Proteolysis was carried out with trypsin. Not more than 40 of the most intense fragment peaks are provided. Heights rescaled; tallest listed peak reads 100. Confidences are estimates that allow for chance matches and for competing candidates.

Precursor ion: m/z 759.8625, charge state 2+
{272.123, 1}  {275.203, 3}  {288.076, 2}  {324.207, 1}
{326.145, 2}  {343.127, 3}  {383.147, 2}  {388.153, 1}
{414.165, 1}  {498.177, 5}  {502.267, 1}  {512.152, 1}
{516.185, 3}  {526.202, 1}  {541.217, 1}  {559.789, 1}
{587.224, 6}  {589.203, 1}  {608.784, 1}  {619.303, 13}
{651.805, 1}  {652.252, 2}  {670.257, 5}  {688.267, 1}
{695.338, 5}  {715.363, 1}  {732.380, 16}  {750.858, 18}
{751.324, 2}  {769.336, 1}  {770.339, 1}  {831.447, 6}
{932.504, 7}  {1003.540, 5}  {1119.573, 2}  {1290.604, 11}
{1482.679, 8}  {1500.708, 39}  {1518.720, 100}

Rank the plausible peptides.
EVGDDATVINDDKK, 99%

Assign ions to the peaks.
internal VGD at 272.123, y2+ at 275.203, b4-H2O+ at 383.147, b5-H2O+ at 498.177, y9++ at 502.267, b5+ at 516.185, y10++ at 559.789, b6+ at 587.224, y11-NH3++ at 608.784, y5+ at 619.303, b7-H2O+ at 670.257, b7+ at 688.267, y13++ at 695.338, y6-NH3+ at 715.363, y6+ at 732.380, precursor-H2O++ at 750.858, b8-H2O+ at 769.336, y7+ at 831.447, y8+ at 932.504, y9+ at 1003.540, y12+ at 1290.604, precursor+ at 1518.720

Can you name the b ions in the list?
b5, b6 and b7.

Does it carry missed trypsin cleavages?
Number missed: 1, directly after K13.